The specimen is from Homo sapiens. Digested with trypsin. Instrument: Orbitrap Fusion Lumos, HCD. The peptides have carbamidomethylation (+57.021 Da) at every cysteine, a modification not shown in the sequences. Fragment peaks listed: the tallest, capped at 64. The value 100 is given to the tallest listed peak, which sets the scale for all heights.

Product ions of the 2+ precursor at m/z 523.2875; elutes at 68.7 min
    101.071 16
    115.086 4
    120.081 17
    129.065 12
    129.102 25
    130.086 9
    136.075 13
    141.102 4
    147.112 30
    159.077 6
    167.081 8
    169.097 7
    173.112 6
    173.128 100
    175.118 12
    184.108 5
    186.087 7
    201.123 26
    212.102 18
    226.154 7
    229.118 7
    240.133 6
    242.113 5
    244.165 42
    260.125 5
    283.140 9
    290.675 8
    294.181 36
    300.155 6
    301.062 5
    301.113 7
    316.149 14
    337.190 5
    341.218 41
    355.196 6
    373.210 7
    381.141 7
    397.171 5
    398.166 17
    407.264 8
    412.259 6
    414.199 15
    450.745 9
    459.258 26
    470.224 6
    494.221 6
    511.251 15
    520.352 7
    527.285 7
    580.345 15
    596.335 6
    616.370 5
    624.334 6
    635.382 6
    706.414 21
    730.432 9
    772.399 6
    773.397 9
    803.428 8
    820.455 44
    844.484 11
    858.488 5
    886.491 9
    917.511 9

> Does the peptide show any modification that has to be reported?
No modification to report.

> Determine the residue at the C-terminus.
K = lysine.

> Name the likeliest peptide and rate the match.
GAPNADLIFK
Reliability: 99%

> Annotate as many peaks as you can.
a_2 (101.071), imm(F) (120.081), b_2 (129.065), y_1-H2O (129.102), y_1-NH3 (130.086), y_1 (147.112), int APN (283.140), y_2 (294.181), int ADL (300.155), int NAD (301.113), int PNAD (398.166), y_3 (407.264), int NADL (414.199), y_8-NH3++ (450.745), y_8++ (459.258), int PNADL (511.251), y_4 (520.352), int PNADLI (624.334), y_5 (635.382), y_6 (706.414), y_7-NH3 (803.428), y_7 (820.455), y_8 (917.511)

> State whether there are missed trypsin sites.
Zero missed sites.

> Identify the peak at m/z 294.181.
You are looking at y_2 at m/z 294.181, which corresponds to the last 2 residues (FK), charge 1+.

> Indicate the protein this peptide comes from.
Regulator of nonsense transcripts 2 (UPF2, Q9HAU5), residues 1257 to 1266.